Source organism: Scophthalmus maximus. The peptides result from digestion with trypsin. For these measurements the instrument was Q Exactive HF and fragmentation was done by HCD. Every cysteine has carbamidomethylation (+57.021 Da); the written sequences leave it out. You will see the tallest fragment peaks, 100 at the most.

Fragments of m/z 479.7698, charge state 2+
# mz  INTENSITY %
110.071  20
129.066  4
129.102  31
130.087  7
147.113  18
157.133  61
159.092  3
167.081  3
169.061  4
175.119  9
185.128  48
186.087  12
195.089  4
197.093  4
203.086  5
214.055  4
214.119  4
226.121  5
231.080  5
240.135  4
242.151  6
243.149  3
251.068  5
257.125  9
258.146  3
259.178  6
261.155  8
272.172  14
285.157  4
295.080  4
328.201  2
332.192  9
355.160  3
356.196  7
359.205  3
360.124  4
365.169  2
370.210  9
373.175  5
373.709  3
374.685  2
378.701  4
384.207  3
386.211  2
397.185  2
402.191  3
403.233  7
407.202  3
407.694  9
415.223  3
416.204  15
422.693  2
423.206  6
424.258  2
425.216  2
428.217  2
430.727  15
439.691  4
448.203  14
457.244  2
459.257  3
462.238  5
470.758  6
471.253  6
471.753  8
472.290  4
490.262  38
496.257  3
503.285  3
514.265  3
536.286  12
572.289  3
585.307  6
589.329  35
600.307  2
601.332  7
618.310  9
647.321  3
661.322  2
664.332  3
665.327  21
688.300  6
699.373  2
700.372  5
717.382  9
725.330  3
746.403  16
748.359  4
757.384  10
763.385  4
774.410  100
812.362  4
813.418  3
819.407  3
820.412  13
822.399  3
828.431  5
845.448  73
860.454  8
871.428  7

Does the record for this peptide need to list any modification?
No modification to report.

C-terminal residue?
The residue is lysine (K).

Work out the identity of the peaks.
mz,ion
147.113,y1 +K
261.155,y2 +N
332.192,y3 +A
403.233,y4 +A
490.262,y5 +S
589.329,y6 +V
717.382,y7 +Q
774.410,y8 +G
845.448,y9 +A
185.128,b2 +IA
242.151,b3 +G
370.210,b4 +Q
129.102,y1-18
130.087,y1-17
699.373,y7-18
757.384,y8-17
378.701,y8-18(2+)
828.431,y9-17
157.133,a2
470.758,parent-18(2+)
471.253,parent-17(2+)
129.066,internal-AG
186.087,internal-GQ
240.135,internal-VSA-18
257.125,internal-AGQ
258.146,internal-VSA
285.157,internal-GQV
356.196,internal-AGQV

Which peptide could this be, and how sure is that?
IAGQVSAANK
Probability correct: 90%
Next best: IAGQVASANK (10%)

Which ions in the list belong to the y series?
y1, y2, y3, y4, y5, y6, y7, y8 and y9.